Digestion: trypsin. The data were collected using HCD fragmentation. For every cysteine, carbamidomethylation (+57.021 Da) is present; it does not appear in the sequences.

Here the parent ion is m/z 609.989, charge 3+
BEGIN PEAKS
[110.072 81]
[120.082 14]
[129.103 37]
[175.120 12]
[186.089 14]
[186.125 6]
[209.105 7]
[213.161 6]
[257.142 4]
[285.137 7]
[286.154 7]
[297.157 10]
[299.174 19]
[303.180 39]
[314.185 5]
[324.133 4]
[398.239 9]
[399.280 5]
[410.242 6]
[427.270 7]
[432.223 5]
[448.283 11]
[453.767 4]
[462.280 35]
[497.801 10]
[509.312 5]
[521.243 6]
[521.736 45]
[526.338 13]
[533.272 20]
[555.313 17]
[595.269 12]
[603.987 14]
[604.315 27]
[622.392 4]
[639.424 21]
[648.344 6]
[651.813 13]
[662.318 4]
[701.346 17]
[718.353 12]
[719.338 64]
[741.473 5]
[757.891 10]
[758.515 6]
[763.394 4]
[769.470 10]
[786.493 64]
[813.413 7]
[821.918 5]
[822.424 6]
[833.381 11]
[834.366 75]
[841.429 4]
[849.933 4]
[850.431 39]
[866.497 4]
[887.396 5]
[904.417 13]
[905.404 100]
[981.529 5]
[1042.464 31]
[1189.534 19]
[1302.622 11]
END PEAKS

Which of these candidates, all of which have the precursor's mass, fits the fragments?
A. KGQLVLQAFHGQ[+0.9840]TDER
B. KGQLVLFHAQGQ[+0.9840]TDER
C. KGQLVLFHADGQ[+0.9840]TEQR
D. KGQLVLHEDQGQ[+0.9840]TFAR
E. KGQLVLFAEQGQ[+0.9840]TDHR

(C)
How many b and y ions match? 14 for A, 21 for B, 29 for C, 15 for D and 17 for E.

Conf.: 0.99
Fragment annotation:
ion	m/z
y_8	905.404
H immonium	110.072
y_7	834.366
b_7	786.493
y_6	719.338
y_9(2+)	521.736
y_15(2+)	850.431
y_2	303.180
b_8(2+)	462.280
y_9	1042.464
precursor-NH3(3+)	604.315
b_6	639.424
y_4	533.272
internal-GQL	299.174
y_10	1189.534
b_10(2+)	555.313
y_12(2+)	701.346
internal-GQ	186.089
precursor-H2O(3+)	603.987
F immonium	120.082
y_11(2+)	651.813
b_5	526.338
y_1	175.120
y_10(2+)	595.269
y_11	1302.622
b_3-NH3	297.157
b_9(2+)	497.801
y_13(2+)	757.891
b_7-NH3	769.470
b_4	427.270
internal-FH	285.137
internal-HA	209.105
y_2-NH3	286.154
y_14-NH3(2+)	813.413
b_2	186.125
internal-LV	213.161
b_12(2+)	648.344
b_4-NH3	410.242
y_14(2+) M+1	822.424
b_5-NH3	509.312
y_8-H2O	887.396
y_3	432.223
y_14(2+)	821.918
b_3	314.185
internal-FH-CO	257.142
internal-HAD	324.133
y_5	662.318
b_6-NH3	622.392
b_14(2+)	763.394
b_8-NH3(2+)	453.767
y_15-H2O(2+)	841.429